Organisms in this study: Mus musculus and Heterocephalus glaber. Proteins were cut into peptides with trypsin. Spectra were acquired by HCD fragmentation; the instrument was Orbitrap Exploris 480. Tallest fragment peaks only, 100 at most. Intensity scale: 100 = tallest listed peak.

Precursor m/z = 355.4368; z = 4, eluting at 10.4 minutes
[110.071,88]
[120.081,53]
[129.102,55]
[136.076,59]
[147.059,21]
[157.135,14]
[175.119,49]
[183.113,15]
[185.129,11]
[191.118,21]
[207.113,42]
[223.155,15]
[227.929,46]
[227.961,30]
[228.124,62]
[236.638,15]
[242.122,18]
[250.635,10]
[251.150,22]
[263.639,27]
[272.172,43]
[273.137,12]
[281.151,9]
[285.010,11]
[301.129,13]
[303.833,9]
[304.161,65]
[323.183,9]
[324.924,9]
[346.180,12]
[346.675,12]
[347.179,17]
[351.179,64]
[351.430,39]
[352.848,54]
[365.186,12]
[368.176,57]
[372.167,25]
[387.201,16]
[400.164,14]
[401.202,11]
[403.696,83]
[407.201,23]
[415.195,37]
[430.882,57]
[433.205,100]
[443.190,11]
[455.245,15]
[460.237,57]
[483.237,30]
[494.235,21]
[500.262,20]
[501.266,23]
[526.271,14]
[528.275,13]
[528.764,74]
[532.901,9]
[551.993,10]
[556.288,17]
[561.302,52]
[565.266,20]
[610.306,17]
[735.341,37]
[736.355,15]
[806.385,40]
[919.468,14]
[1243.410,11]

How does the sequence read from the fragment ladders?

The precursor ion at m/z 355.4368 carries charge 4+, so its neutral mass is 1417.718 Da.

In the y series, reading runs from the C-terminus and begins at water plus a proton (19.018):
y1 175.119: +156.101 = R
y2 304.161: +129.042 = E
y3 433.205: +129.044 = E
y4 561.302: +128.097 = K
y ion 735.341: +174.039 = residues not identified by this step
y ion 806.385: +71.044 = A
y ion 919.468: +113.083 = L/I
What is left from the last y ion to MH+: 499.26 = residues not identified by this step

Reading, N- to C-terminus: (499.26 Da)LA(174.039 Da)KEER (unresolved stretches are given as masses). Mass does not tell L from I, so L stands for either.

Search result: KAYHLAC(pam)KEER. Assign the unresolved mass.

KAYH accounts for the 499.26 gap (calc. 499.254).
C(pam) accounts for the 174.039 gap (calc. 174.046).
The whole peptide comes to 1417.714 Da, against 1417.718 measured.

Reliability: high
Fragment ions: imm. H 110.071, imm. Y 136.076, internal LA-CO 157.135, y1 175.119, b2-NH3 183.113, internal LA 185.129, internal HL-CO 223.155, b4-NH3++ 242.122, b4++ 250.635, internal HL 251.150, internal YH-CO 273.137, y4++ 281.151, internal YH 301.129, y2 304.161, b3-NH3 346.180, p-NH3++++ 351.179, p-NH3++++ isotope 351.430, y8+++ 352.848, y5++ 368.176, internal AYH 372.167, y6++ 403.696, y9+++ 407.201, y3-H2O 415.195, y10+++ 430.882, y3 433.205, y7++ 460.237, b4-NH3 483.237, b4 500.262, y8++ 528.764, y4 561.302, y9++ 610.306, y5 735.341, y6 806.385, y7 919.468